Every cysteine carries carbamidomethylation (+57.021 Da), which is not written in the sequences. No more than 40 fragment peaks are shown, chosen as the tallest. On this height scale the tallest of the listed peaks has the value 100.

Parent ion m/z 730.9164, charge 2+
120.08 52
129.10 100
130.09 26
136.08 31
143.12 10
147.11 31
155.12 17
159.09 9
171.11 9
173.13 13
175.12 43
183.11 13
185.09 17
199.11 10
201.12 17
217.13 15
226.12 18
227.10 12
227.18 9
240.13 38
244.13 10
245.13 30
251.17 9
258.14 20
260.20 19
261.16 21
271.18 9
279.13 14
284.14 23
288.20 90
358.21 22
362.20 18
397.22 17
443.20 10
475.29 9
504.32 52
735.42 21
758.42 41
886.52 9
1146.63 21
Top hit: LSGLGFKPWLTNK
ID confidence: near certain, 99%
Modifications: none
Formula: C70H109N17O17
Theoretical neutral mass: 1459.8187 Da
Precursor mass error: -0.3 ppm
Bonds covered: 8 of 12
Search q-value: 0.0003
Source protein: Uncharacterized protein (TDE_2439, Q73JP3)
Stretches of unproven order: L1-S2, L4-F6, P8-W9
Fragment assignments: 120.08 [imm. F]; 129.10 [y1-H2O]; 130.09 [y1-NH3]; 147.11 [y1]; 159.09 [imm. W]; 173.13 [a2]; 183.11 [b2-H2O]; 201.12 [b2]; 240.13 [b3-H2O]; 244.13 [y2-NH3]; 258.14 [b3]; 261.16 [y2]; 362.20 [y3]; 397.22 [internal PWL]; 475.29 [y4]; 758.42 [y6]; 886.52 [y7]

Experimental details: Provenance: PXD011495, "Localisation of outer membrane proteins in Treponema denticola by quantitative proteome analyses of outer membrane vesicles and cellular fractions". Biological source: Treponema denticola ATCC 35405. Experimental condition: strain: ATCC 35405. The digestion used trypsin. Mass spectrometer: Q Exactive. Fragmentation method: HCD.